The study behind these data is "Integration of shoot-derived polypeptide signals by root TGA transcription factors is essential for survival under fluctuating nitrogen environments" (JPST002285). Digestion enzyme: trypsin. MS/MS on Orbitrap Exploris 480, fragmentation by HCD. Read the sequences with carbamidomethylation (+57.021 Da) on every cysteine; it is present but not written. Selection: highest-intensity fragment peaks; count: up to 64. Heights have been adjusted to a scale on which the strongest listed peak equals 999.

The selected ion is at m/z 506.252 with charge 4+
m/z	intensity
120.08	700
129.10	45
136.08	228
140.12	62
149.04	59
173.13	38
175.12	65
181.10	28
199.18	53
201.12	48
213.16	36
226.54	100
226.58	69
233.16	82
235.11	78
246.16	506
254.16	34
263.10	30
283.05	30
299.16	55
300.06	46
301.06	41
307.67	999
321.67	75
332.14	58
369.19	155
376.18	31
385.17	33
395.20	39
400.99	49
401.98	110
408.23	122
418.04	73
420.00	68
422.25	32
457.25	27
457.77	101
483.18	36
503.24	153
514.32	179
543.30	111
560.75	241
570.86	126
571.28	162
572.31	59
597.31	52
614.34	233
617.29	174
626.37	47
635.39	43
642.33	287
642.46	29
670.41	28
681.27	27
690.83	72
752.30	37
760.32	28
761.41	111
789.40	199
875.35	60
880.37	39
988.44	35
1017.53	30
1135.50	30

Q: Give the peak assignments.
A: y1 +R 175.12, y2 +A 246.16, y3^2+ +D 181.10, y5 +PR 614.34, y5^2+ 307.67, y8^2+ +FED 503.24, y9^2+ +D 560.75, y10^2+ +L 617.29, y11^2+ +F 690.83, b2 +RP 254.16, b4 +PG 408.23, b6 +YA 642.33, b6^2+ 321.67, b7 +F 789.40, b7^2+ 395.20, b9 +LD 1017.53, y5-17 597.31, y5-17^2+ 299.16, y8-17 988.44, a7 761.41, int. YA 235.11, int. DF 263.10, int. DPR 369.19, int. FLD 376.18, imm. F 120.08, imm. Y 136.08

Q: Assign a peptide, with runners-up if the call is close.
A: RPPGYAFLDFEDPRDAR, probability 99%

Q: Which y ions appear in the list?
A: y1, y2, y3, y5, y8, y9, y10 and y11.

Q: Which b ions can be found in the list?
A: b2, b4, b6, b7 and b9.

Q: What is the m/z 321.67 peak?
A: m/z 321.67: b6^2+, the first 6 residues (RPPGYA), charge 2+.